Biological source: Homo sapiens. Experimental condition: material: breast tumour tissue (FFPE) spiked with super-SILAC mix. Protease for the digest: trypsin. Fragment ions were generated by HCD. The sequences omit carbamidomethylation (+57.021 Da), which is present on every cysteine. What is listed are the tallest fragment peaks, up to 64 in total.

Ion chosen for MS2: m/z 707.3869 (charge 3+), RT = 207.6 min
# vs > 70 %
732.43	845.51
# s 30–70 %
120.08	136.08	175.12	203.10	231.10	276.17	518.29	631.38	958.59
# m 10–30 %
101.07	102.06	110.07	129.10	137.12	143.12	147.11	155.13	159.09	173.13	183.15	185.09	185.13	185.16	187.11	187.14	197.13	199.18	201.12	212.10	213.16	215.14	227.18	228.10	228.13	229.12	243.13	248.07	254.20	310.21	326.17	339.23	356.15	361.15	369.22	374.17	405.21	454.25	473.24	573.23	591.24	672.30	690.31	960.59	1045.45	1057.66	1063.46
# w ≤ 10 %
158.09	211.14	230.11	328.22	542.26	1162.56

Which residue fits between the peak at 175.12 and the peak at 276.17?
The distance between the peaks is 101.05, which fits the residue mass of threonine (T), 101.05.

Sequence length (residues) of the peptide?
Peptide length = 19 residues.

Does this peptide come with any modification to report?
The answer is no.

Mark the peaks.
{"175.12": "y1 +R", "276.17": "y2 +T", "405.21": "y3 +E", "518.29": "y4 +L", "631.38": "y5 +L", "732.43": "y6 +T", "845.51": "y7 +L", "958.59": "y8 +L", "1057.66": "y9 +V", "231.10": "b2 +TE", "591.24": "b5 +SCL", "690.31": "b6 +V", "1063.46": "b10", "158.09": "y1-NH3", "573.23": "b5-H2O", "672.30": "b6-H2O", "203.10": "a2", "185.16": "int. LV-CO", "187.11": "int. VS", "187.14": "int. LT-CO", "197.13": "int. LT-H2O", "199.18": "int. LL-CO", "212.10": "int. TQ-H2O", "213.16": "int. LV", "215.14": "int. LT", "227.18": "int. LL", "228.13": "int. QV", "230.11": "int. TQ", "243.13": "int. LE", "248.07": "int. SC", "310.21": "int. LLT-H2O", "328.22": "int. LLT", "361.15": "int. SCL", "374.17": "int. SGTQ", "101.07": "imm. Q", "102.06": "imm. E"}

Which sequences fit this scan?
TESCLVSGTQVLLTLLETR (99%)

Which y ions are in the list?
y1, y2, y3, y4, y5, y6, y7, y8 and y9.

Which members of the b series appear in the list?
b2, b5, b6 and b10.

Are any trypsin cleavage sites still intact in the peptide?
The peptide contains none.

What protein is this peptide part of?
Serine/threonine-protein phosphatase 6 regulatory subunit 2 (PPP6R2, O75170), residues 261 to 279.